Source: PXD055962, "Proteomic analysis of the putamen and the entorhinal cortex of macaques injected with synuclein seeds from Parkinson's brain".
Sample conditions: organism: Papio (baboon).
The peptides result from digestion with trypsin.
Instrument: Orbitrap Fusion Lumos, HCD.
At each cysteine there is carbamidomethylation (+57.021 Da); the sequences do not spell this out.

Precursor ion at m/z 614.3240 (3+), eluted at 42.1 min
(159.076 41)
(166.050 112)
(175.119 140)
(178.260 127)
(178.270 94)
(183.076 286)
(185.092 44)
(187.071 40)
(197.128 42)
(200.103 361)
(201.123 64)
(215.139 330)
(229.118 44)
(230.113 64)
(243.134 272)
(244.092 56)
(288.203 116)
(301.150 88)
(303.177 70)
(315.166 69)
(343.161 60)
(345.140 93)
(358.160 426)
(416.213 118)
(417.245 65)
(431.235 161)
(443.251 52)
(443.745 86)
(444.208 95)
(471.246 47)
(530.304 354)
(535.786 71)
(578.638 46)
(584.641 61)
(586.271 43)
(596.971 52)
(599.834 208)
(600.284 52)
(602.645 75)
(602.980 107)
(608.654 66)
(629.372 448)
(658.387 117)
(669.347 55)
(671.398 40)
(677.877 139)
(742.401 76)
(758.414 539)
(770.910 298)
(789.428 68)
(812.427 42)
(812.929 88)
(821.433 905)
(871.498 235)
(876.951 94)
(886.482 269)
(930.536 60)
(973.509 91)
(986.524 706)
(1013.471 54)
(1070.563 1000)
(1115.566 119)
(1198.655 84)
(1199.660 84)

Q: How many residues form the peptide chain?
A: 17 residues long.

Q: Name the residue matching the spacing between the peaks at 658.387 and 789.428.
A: The interval measures 131.041 and matches methionine (M), residue mass 131.040.

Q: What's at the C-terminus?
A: It is arginine (R).

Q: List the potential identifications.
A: AQTGEGVKPSPMQLELR
Confidence in the match: 99%

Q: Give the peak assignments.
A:
internal TG 159.076
y1 175.119
b2-NH3 183.076
internal PS 185.092
internal GE 187.071
b2 200.103
internal QT 230.113
internal GEG 244.092
y2 288.203
b3 301.150
internal GEGV 343.161
internal TGEG 345.140
y3 417.245
y7++ 443.745
y9++ 535.786
y10++ 599.834
prec-NH3+++ 608.654
y5 658.387
y12++ 677.877
y13++ 742.401
y14++ 770.910
y6 789.428
y15-H2O++ 812.427
y15++ 821.433
y16-NH3++ 876.951
y7 886.482
y8 973.509
y9 1070.563
y10 1198.655
y10 13C 1199.660
Probably mixed in: LEDLEVVQQR (2+), giving b2 243.134, y2 303.177, b3 358.160, y3 431.235, b4 471.246, y4 530.304, b5 600.284, y5 629.372, y6 758.414, y7 871.498, y8 986.524, y9 1115.566